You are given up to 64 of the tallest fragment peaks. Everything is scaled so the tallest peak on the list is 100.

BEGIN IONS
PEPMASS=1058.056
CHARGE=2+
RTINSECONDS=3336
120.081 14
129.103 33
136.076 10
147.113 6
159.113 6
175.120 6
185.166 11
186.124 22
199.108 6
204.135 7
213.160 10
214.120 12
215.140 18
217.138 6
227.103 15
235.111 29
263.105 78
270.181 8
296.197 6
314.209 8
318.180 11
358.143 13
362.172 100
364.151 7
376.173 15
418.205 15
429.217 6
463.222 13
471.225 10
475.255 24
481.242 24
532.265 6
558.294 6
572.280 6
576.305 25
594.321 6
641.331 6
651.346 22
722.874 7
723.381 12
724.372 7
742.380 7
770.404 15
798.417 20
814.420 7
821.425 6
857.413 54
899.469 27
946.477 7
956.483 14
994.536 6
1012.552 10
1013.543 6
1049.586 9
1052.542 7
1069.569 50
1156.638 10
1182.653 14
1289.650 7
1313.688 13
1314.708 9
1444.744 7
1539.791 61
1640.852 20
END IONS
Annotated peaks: 147.11 = y1 +K, 204.14 = y2 +G, 318.18 = y3 +N, 481.24 = y4 +Y, 594.32 = y5 +I, 651.35 = y6 +G, 798.42 = y7 +F, 899.47 = y8 +T, 1012.55 = y9 +L, 1069.57 = y10 +G, 1182.65 = y11 +I, 1313.69 = y12 +M, 1539.79 = y14 +PE, 770.40 = y14^2, 1640.85 = y15 +T, 263.11 = b2 +DF, 362.17 = b3 +V, 475.26 = b4 +I, 576.31 = b5 +T, 129.10 = y1-H2O, 186.12 = y2-H2O, 994.54 = y9-H2O, 1052.54 = y10-NH3, 558.29 = b5-H2O, 235.11 = a2, 185.17 = VI-CO internal, 199.11 = TP internal, 213.16 = VI internal, 215.14 = IT internal, 227.10 = PE internal, 296.20 = VIT-H2O internal, 314.21 = VIT internal, 358.14 = PEM internal, 471.23 = PEMI internal, 641.33 = PEMIGL internal, 120.08 = immonium F, 136.08 = immonium Y
Sequence: DFVITPEMIGLTFGIYNGK
Estimated probability: 0.99
Other possibilities: none in contention
Modified residues: none | Elemental formula: C99H151N21O28S | Bonds covered: 16 of 18 | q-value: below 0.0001 | Source protein: Small ribosomal subunit protein uS19 (rps19, Q6LX07) | Order not shown by the fragments: D1-F2, P6-E7

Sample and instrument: The study covers Nitratidesulfovibrio vulgaris str. Hildenborough and Methanococcus maripaludis S2. Sample details: treatment: monoculture; material: whole cells; medium: CCMA medium, anaerobic, 37 °C; time: stationary phase. The peptides come from proteins digested with trypsin. The measurements used Orbitrap Exploris 480 as the mass spectrometer and HCD for fragmentation.